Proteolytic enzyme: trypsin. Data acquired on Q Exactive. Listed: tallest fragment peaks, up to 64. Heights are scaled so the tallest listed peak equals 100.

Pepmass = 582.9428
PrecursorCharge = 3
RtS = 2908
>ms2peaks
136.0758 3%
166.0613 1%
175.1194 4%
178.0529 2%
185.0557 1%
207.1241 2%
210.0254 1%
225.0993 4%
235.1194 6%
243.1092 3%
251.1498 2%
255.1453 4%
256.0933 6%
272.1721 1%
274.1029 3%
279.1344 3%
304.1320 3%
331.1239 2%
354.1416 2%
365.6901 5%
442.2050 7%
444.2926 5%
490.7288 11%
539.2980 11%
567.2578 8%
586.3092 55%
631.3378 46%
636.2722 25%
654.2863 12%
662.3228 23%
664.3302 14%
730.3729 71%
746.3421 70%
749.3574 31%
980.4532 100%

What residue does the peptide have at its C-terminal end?
Arginine, R.

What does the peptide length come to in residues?
A total of 15 residues.

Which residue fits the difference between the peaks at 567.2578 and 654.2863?
Observed 87.0285, residue mass 87.0320, matched to serine (S).

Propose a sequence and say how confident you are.
HSQDVSIPHC[+57.0215]PAGWR 99%

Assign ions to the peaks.
980.4532 -> y8, 746.3421 -> y6, 586.3092 -> y5, 749.3574 -> b7-H2O, 636.2722 -> b6-H2O, 654.2863 -> b6, 490.7288 -> y8²⁺, 567.2578 -> b5, 442.2050 -> y7²⁺, 235.1194 -> PH internal, 225.0993 -> b2, 175.1194 -> y1, 331.1239 -> SQD internal, 207.1241 -> PH-CO internal

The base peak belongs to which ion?
The peak at m/z 980.4532 is the ion y8, which here means the last 8 residues (PHCPAGWR), charge 1+.

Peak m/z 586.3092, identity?
Ion y5 is the peak at m/z 586.3092: the last 5 residues (PAGWR), charge 1+.